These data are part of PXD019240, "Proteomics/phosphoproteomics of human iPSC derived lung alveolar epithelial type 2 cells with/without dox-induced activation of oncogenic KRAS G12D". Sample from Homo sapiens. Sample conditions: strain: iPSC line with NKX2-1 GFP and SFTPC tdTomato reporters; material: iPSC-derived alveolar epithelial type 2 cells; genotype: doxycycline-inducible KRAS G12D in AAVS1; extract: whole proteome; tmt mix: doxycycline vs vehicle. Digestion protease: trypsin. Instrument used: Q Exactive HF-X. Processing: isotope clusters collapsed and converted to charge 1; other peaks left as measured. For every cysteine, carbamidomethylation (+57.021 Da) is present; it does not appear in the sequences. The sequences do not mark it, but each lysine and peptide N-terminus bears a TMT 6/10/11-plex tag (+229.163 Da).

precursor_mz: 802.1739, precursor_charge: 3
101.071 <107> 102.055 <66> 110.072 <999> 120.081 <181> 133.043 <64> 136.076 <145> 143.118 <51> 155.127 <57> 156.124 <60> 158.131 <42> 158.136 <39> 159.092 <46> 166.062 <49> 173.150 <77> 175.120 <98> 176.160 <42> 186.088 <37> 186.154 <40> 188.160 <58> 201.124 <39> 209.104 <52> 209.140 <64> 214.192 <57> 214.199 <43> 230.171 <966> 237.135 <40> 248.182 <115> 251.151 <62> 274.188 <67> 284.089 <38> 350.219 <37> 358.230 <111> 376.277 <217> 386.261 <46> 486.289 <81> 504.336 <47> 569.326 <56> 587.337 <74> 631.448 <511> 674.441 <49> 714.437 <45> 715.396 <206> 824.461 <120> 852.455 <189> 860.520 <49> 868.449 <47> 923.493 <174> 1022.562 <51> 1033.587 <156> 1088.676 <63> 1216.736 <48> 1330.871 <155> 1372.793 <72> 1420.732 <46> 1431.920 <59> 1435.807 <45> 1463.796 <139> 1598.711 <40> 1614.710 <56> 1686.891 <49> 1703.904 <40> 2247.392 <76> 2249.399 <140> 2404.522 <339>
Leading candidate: LKKSADTLWGIQK
Match confidence: 0.90
Also possible: none
Modified residues: only the fixed ones
Molecular formula: C100[13C]16H194N22[15N]4O27
Monoisotopic mass: 2403.5025 Da
Error: -1.1 ppm
Intensity explained: 27%
Protein match: L-lactate dehydrogenase A chain (LDHA, P00338)
Observed mass: 2403.500 Da
Order not fixed by the main ion series: L1-D6, G10-I11
Annotated peaks: 376.277 y1; 504.336 y2; 674.441 y4; 860.520 y5; 1330.871 b6; 1431.920 b7; 2404.522 prec; 101.071 immonium Q; 159.092 immonium W; 230.171 cleaved tag